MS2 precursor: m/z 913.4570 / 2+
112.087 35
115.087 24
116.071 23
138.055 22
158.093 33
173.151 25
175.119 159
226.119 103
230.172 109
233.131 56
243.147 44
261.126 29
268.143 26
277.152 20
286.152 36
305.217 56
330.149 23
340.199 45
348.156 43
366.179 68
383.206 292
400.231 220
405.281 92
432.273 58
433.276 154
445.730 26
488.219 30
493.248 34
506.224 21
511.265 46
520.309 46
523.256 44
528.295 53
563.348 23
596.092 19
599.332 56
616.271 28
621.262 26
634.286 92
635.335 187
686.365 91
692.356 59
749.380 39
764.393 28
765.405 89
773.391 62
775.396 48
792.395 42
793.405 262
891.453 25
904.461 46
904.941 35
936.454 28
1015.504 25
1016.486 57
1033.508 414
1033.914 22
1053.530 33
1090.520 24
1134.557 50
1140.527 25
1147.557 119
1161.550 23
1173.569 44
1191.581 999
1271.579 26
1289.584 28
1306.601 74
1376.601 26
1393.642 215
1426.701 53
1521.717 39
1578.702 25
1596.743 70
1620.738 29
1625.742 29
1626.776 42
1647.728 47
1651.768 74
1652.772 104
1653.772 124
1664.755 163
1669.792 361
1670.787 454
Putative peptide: [+304.2071]-QSDGTPYSSAQPQR (high, 99%)
Elemental formula: C70[13C]7H121N21[15N]2O28 | Bond coverage: 12 of 13 | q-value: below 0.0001 | Organism: Mus musculus
Interpreted peaks: 175.119 -> y1; 400.231 -> y3; 528.295 -> y4; 599.332 -> y5; 686.365 -> y6; 773.391 -> y7; 936.454 -> y8; 1033.508 -> y9; 1134.557 -> y10; 1191.581 -> y11; 1306.601 -> y12; 1393.642 -> y13; 433.276 -> b1; 520.309 -> b2; 635.335 -> b3; 692.356 -> b4; 793.405 -> b5; 1053.530 -> b7; 1426.701 -> b11; 1651.768 -> b13; 158.093 -> y1-NH3; 286.152 -> y2-NH3; 383.206 -> y3-NH3; 511.265 -> y4-NH3; 1015.504 -> y9-H2O; 1016.486 -> y9-NH3; 1173.569 -> y11-H2O; 1289.584 -> y12-NH3; 1376.601 -> y13-NH3; 775.396 -> b5-H2O; 405.281 -> a1; 765.405 -> a5; 904.461 -> parent-H2O++; 904.941 -> parent-NH3++; 226.119 -> internal-QP; 233.131 -> internal-PY-CO; 261.126 -> internal-PY; 330.149 -> internal-PYS-H2O; 348.156 -> internal-PYS; 506.224 -> internal-PYSSA; 634.286 -> internal-PYSSAQ; 112.087 -> imm(R-NH3); 305.217 -> cleaved tag; 1652.772 -> b13 isotope; 1653.772 -> b13 2nd isotope

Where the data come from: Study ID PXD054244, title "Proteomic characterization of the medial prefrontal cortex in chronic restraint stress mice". This one is from Mus musculus. Conditions of this sample: material: medial prefrontal cortex. The digesting enzyme was trypsin. The instrument was Orbitrap Fusion Lumos.